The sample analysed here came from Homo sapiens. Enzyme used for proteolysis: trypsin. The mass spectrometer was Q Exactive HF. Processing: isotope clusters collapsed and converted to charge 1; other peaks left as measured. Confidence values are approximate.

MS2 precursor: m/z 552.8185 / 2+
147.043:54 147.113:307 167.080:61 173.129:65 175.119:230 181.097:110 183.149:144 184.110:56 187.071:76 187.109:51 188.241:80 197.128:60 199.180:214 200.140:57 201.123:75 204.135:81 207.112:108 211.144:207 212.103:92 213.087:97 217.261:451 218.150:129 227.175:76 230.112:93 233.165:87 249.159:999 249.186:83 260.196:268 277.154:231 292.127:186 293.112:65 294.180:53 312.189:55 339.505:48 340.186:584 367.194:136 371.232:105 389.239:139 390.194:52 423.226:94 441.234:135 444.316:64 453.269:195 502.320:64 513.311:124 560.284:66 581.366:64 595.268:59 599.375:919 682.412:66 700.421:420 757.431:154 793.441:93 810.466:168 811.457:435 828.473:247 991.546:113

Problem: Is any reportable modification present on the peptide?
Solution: None to report.

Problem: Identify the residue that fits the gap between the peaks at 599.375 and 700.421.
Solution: gap=101.046; residue=threonine (T); residue mass=101.048

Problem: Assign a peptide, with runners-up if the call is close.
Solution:
1. LYQTPLELK - 0.99

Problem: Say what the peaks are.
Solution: y1 at 147.11, int PL-CO at 183.15, int PL at 211.14, int QT-H2O at 212.10, int QT at 230.11, a2 at 249.16, y2 at 260.20, b2 at 277.15, int YQ at 292.13, int TPL-H2O at 294.18, int TPL at 312.19, int PLE at 340.19, y3-H2O at 371.23, y3 at 389.24, int TPLE at 441.23, int PLEL at 453.27, y4 at 502.32, y5-H2O at 581.37, y5 at 599.38, y6-H2O at 682.41, y6 at 700.42, y7-H2O at 810.47, y7-NH3 at 811.46, y7 at 828.47, y8 at 991.55

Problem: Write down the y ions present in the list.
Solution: y1, y2, y3, y4, y5, y6, y7 and y8.

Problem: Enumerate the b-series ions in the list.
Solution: b2.